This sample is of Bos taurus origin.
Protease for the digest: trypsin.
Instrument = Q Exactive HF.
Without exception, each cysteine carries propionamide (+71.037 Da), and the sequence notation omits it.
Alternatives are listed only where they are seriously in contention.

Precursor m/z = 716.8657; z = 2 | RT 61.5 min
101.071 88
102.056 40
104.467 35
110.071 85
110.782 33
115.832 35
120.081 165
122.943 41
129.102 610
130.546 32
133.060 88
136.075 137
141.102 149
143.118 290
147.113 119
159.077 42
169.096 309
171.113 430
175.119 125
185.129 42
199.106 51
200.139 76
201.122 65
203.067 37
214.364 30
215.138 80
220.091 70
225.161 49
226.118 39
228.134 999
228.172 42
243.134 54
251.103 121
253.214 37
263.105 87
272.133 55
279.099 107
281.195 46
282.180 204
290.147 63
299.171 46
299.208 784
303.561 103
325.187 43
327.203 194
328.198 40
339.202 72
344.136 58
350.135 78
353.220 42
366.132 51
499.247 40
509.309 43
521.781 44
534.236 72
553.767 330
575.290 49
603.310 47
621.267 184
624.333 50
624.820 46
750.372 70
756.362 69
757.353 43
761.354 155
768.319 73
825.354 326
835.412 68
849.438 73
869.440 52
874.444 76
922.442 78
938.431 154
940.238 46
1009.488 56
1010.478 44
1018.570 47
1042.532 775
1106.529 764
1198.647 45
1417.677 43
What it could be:
1. AVGVPALGFSPM[Oxidation]N[Deamidated]R (prob. 95%)
Modified residues: oxidation on M12 and deamidation on N13
Calculated monoisotopic mass: 1431.7180 Da
Matched intensity: 65%
Backbone bonds with an ion: 10 of 13
Source protein: N-acyl-aliphatic-L-amino acid amidohydrolase (ACY1, F1MR63)
Protein positions: 371-384
Annotated peaks: 120.08 imm(F), 141.10 int PA-CO, 143.12 a2, 169.10 int PA, 171.11 b2, 175.12 y1, 185.13 int AL, 200.14 a3, 228.13 b3, 282.18 int PAL, 290.15 y2, 299.21 a4, 325.19 int GVPA, 327.20 b4, 339.20 int PALG, 353.22 int VGVP, 534.24 y4, 553.77 y10++, 603.31 y11++, 621.27 y5, 761.35 y7-CH4SO, 825.35 y7, 874.44 y8-CH4SO, 938.43 y8, 1009.49 y9, 1042.53 y10-CH4SO, 1106.53 y10